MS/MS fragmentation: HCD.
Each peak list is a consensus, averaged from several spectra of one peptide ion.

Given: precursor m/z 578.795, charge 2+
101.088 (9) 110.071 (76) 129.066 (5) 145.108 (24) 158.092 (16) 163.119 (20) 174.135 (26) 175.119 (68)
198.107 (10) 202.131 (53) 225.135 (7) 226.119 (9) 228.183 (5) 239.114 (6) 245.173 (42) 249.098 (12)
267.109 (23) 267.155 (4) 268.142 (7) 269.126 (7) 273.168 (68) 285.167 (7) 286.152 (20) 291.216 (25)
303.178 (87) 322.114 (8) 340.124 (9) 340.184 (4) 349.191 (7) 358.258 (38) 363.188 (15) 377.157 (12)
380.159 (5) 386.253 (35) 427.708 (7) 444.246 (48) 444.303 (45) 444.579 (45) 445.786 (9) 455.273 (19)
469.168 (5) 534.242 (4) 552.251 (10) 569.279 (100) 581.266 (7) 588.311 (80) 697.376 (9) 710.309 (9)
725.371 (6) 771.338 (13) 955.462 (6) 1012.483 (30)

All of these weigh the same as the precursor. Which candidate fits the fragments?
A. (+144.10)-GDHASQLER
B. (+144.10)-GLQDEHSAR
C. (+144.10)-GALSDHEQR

Selected: C, (+144.10)-GALSDHEQR. Matches (b and y ions) = 3 for A, 3 for B and 12 for C.

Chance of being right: 99%
Assigned peaks: 569.279 (y4), 303.178 (y2), 588.311 (b5), 110.071 (immonium H), 175.119 (y1), 273.168 (b2), 202.131 (b1), 245.173 (a2), 358.258 (a3), 386.253 (b3), 174.135 (a1), 145.108 (intact tag), 267.109 (int. HE), 286.152 (y2-NH3), 455.273 (b4-H2O), 158.092 (y1-NH3), 363.188 (b6++), 771.338 (y6), 249.098 (int. HE-H2O), 552.251 (y4-NH3), 340.124 (int. SDH), 697.376 (a6), 322.114 (int. SDH-H2O), 427.708 (b7++), 285.167 (y2-H2O), 725.371 (b6), 239.114 (int. HE-CO), 955.462 (y8), 469.168 (int. SDHE)